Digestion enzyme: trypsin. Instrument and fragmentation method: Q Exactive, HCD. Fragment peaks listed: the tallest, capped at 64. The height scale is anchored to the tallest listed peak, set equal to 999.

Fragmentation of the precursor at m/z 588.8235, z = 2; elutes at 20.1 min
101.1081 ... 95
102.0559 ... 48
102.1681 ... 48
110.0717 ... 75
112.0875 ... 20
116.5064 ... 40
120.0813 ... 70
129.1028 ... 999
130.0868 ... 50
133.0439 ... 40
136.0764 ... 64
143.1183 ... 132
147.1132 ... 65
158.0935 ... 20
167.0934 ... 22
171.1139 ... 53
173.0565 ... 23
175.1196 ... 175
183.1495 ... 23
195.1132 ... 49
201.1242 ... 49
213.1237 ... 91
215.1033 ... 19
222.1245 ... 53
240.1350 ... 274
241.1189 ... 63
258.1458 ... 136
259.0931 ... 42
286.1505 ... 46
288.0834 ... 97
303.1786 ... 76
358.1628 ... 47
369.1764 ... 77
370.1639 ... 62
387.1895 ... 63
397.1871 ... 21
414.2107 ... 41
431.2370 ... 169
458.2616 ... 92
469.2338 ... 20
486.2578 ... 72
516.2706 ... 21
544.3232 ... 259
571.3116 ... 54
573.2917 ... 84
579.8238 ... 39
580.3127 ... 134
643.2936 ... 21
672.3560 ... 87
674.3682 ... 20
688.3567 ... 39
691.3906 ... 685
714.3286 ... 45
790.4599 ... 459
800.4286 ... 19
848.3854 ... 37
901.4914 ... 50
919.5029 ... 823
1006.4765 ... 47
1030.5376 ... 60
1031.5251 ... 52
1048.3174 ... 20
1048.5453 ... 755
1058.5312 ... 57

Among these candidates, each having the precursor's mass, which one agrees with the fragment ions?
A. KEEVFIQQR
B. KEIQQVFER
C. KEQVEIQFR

A, that is, KEEVFIQQR. Matching b and y ions: 11 for A, 4 for B and 4 for C.

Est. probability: 99%
Annotation: 175.1196 y1; 303.1786 y2; 431.2370 y3; 544.3232 y4; 691.3906 y5; 790.4599 y6; 919.5029 y7; 1048.5453 y8; 258.1458 b2; 387.1895 b3; 486.2578 b4; 158.0935 y1-NH3; 286.1505 y2-NH3; 414.2107 y3-NH3; 674.3682 y5-NH3; 901.4914 y7-H2O; 1030.5376 y8-H2O; 1031.5251 y8-NH3; 240.1350 b2-H2O; 241.1189 b2-NH3; 369.1764 b3-H2O; 370.1639 b3-NH3; 469.2338 b4-NH3; 101.1081 a1; 458.2616 a4; 579.8238 precursor-H2O²⁺; 580.3127 precursor-NH3²⁺; 259.0931 internal EE; 358.1628 internal EEV; 102.0559 immonium E; 112.0875 immonium R-NH3; 120.0813 immonium F